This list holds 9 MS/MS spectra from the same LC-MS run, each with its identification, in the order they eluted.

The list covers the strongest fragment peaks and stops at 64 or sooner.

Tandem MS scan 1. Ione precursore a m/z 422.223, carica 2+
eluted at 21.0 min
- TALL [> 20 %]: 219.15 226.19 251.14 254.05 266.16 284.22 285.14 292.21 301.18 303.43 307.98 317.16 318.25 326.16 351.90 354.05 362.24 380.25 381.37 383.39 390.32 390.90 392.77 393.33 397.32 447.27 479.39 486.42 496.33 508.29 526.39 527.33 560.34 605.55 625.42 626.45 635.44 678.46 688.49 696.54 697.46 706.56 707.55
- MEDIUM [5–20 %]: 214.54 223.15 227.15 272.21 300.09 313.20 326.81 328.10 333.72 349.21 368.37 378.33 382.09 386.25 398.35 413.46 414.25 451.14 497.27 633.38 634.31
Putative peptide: M(ox)AVEIHK
Assignment confidence: 99%
Measured neutral mass: 842.431 Da
Fragment assignments:
- y_2, 284.22
- y_5, 625.42
- y_3, 397.32
- y_6, 696.54
- y_4, 526.39
- b_2, 219.15
- b_3, 318.25
- b_5, 560.34
- y_4 13C, 527.33
- b_4, 447.27
- y_6-H2O, 678.46
- parent-H2O 2+, 413.46
- y_3 13C, 398.35
- y_5 2+, 313.20

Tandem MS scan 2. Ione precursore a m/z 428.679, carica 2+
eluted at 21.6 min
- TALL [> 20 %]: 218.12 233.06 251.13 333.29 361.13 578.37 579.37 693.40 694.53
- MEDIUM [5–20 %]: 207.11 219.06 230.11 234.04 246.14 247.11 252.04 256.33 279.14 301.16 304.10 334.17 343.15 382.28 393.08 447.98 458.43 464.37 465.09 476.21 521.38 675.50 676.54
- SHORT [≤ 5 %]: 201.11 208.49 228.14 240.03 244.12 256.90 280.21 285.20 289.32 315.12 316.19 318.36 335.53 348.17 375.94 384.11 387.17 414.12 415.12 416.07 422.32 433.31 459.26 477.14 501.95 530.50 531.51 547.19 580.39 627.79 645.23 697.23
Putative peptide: YDGGMDAK
Assignment confidence: 99%
Measured neutral mass: 855.343 Da
Fragment assignments:
- y_7, 693.40
- y_6, 578.37
- y_2, 218.12
- y_3, 333.29
- y_7 13C, 694.53
- y_4 2+, 233.06
- a_2, 251.13
- y_6 13C, 579.37
- b_2, 279.14
- y_5, 521.38
- y_4, 464.37
- y_3-NH3, 316.19

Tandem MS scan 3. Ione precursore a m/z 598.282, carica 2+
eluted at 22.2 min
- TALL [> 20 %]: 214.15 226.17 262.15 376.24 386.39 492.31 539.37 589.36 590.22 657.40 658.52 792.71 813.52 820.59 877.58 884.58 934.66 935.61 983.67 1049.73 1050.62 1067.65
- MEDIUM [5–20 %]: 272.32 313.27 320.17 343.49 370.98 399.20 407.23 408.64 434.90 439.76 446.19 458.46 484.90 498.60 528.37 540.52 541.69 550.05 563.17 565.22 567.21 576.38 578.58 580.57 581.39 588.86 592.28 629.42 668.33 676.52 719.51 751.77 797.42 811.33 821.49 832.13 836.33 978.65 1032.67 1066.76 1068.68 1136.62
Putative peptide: RIEEEYGGDK
Assignment confidence: 99%
Measured neutral mass: 1194.549 Da
Fragment assignments:
- b_9, 1049.73
- parent-NH3 2+, 590.22
- b_5, 657.40
- b_8, 934.66
- parent-H2O 2+, 589.36
- y_5, 539.37
- y_4, 376.24
- b_6, 820.59
- b_9 13C, 1050.62
- y_2, 262.15
- b_7, 877.58
- b_5 13C, 658.52
- b_8 13C, 935.61
- b_4, 528.37
- b_6 13C, 821.49
- y_6, 668.33
- y_5 13C, 540.52
- b_3, 399.20
- y_7, 797.42

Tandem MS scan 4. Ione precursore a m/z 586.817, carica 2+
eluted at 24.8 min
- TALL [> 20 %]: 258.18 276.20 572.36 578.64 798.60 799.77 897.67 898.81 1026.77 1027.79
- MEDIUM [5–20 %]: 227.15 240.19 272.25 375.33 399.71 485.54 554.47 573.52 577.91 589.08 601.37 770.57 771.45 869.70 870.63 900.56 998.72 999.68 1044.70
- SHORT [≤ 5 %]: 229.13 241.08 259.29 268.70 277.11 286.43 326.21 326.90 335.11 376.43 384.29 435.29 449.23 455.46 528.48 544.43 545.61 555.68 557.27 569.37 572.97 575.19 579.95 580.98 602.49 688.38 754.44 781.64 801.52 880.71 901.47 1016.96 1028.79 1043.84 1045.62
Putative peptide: RGGLTSPEVEK
Assignment confidence: 99%
Measured neutral mass: 1171.619 Da
Fragment assignments:
- b_8, 798.60
- b_8 13C, 799.77
- b_9, 897.67
- b_10, 1026.77
- y_2, 276.20
- b_6, 572.36
- b_9 13C, 898.81
- b_10 13C, 1027.79
- y_2-H2O, 258.18
- a_8, 770.57
- a_10 or y_10-H2O, 998.72
- y_3, 375.33
- parent-H2O 2+, 577.91
- y_5, 601.37
- b_6-H2O, 554.47
- b_5, 485.54
- a_6, 544.43
- y_3 13C, 376.43
- y_6, 688.38
- b_4, 384.29
- y_5 13C, 602.49

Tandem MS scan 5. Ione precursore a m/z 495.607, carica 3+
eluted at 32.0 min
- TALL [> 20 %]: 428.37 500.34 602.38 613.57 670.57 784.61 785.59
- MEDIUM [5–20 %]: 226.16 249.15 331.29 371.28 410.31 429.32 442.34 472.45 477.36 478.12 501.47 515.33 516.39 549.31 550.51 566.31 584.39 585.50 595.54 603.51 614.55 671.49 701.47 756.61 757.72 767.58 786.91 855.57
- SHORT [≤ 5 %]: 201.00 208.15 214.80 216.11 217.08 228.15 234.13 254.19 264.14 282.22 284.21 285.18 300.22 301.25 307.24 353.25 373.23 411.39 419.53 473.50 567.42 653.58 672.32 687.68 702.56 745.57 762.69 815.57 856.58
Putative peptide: RITELGNVSSPPSK
Assignment confidence: 99%
Measured neutral mass: 1483.799 Da
Fragment assignments:
- b_7, 784.61
- y_4, 428.37
- b_4, 500.34
- y_6, 602.38
- b_7 13C, 785.59
- b_5, 613.57
- y_5, 515.33
- b_4 13C, 501.47
- y_4 13C, 429.32
- y_6 13C, 603.51
- y_7, 701.47
- y_3, 331.29
- a_5, 585.50
- b_5 13C, 614.55
- y_6-H2O, 584.39
- b_3, 371.28
- b_8 2+, 442.34
- y_4-H2O, 410.31
- y_2, 234.13
- y_7 13C, 702.56
- y_8, 815.57

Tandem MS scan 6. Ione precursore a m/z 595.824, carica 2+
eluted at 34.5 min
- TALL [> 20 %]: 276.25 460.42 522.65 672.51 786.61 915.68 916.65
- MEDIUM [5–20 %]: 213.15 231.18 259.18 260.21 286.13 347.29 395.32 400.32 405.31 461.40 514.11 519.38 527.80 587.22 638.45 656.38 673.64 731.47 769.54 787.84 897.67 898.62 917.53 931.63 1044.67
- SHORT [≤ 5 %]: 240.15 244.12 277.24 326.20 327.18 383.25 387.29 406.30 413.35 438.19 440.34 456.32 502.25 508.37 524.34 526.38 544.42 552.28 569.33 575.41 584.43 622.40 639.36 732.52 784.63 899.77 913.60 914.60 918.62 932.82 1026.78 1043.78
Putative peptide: FKENPDLSLK
Assignment confidence: 99%
Measured neutral mass: 1189.633 Da
Fragment assignments:
- y_8, 915.68
- y_6, 672.51
- y_9 2+, 522.65
- y_8 13C, 916.65
- y_7, 786.61
- b_2, 276.25
- y_4, 460.42
- y_6 13C, 673.64
- y_8-H2O, 897.67
- b_3, 405.31
- y_3, 347.29
- parent-H2O 2+, 587.22
- y_2, 260.21
- y_8-H2O 13C, 898.62
- b_6, 731.47
- b_8, 931.63
- b_9, 1044.67
- y_7-NH3, 769.54
- b_2-NH3, 259.18
- b_4, 519.38
- y_4 13C, 461.40
- b_3-H2O, 387.29
- b_8 13C, 932.82
- b_3 13C, 406.30
- b_8-NH3, 914.60
- b_4-NH3, 502.25
- y_5, 575.41
- b_8-H2O, 913.60
- b_6 13C, 732.52

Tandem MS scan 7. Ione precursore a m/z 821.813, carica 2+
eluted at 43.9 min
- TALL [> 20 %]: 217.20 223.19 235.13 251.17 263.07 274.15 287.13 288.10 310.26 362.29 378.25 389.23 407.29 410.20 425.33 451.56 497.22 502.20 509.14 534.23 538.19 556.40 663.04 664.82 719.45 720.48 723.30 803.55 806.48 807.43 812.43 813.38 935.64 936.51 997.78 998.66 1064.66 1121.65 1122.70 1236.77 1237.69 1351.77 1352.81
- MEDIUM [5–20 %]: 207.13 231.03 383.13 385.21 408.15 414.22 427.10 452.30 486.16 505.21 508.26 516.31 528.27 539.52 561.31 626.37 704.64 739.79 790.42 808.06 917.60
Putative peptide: GSFDDGEESYMDYK
Assignment confidence: 99%
Measured neutral mass: 1641.611 Da
Fragment assignments:
- y_9, 1121.65
- y_2, 310.26
- y_7, 935.64
- y_10, 1236.77
- y_6, 806.48
- y_3, 425.33
- y_11, 1351.77
- y_4, 556.40
- y_5, 719.45
- y_7 13C, 936.51
- b_3-H2O, 274.15
- y_9 13C, 1122.70
- y_11 13C, 1352.81
- y_10 13C, 1237.69
- b_4, 407.29
- y_8, 1064.66
- y_6 13C, 807.43
- y_5 13C, 720.48
- b_4-H2O, 389.23
- y_7-H2O, 917.60
- b_6-H2O, 561.31

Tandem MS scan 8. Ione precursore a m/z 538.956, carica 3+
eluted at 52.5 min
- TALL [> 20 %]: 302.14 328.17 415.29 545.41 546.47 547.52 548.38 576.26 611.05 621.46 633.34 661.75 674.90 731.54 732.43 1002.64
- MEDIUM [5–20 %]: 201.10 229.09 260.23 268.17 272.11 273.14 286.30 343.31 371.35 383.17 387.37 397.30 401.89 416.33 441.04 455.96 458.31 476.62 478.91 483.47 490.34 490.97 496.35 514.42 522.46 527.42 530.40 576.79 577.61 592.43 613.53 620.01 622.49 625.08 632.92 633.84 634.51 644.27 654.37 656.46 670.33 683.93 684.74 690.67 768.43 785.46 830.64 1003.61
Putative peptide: SVDIVVGDVGEPSTLK
Assignment confidence: 99%
Measured neutral mass: 1613.846 Da
Fragment assignments:
- y_7, 731.54
- y_5, 545.41
- y_5 13C, 546.47
- y_7 13C, 732.43
- b_3, 302.14
- b_4, 415.29
- y_10, 1002.64
- b_5, 514.42
- y_8, 830.64
- b_5-H2O, 496.35
- b_4-H2O, 397.30
- a_4, 387.37
- y_3-H2O, 343.31
- b_8, 785.46
- y_6-H2O, 656.46
- b_6, 613.53
- y_10 13C, 1003.61
- y_2, 260.23

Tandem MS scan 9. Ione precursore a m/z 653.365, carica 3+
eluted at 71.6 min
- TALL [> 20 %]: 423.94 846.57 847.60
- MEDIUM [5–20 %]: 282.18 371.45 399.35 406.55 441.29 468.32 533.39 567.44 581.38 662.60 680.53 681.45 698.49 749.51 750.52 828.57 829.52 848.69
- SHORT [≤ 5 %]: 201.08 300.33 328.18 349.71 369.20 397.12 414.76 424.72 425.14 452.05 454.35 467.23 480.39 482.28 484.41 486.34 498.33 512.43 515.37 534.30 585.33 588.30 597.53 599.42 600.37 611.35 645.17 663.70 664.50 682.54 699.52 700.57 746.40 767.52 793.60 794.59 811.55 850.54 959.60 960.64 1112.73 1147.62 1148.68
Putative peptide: LSVALDVLSTLPSETSLGR
Assignment confidence: 99%
Measured neutral mass: 1957.073 Da
Fragment assignments:
- y_8, 846.57
- y_8 13C, 847.60
- y_8 2+, 423.94
- b_7, 698.49
- y_7, 749.51
- y_6, 662.60
- y_7 13C, 750.52
- y_8-H2O, 828.57
- y_5, 533.39
- b_4, 371.45
- y_6 13C, 663.70
- b_6, 599.42
- b_8-H2O, 793.60
- y_9 2+, 480.39
- b_7 13C, 699.52
- b_5, 484.41
- b_8, 811.55
- b_3, 300.33
- y_9, 959.60
- y_11, 1147.62
- b_11, 1112.73
- y_5-H2O, 515.37

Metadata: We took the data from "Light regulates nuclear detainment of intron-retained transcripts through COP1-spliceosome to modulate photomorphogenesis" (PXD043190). The sample originates from Arabidopsis thaliana. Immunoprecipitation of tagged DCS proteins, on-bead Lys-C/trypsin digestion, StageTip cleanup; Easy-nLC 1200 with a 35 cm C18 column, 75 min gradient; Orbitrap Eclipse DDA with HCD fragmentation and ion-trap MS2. Sample conditions: genotype: DCS4 overexpression (Flag tag); treatment: immunoprecipitation bait DCS4 (Flag tag). Digestion: trypsin. Fragmentation technique: HCD. Fragment masses are of low resolution, good to about 0.5 m/z.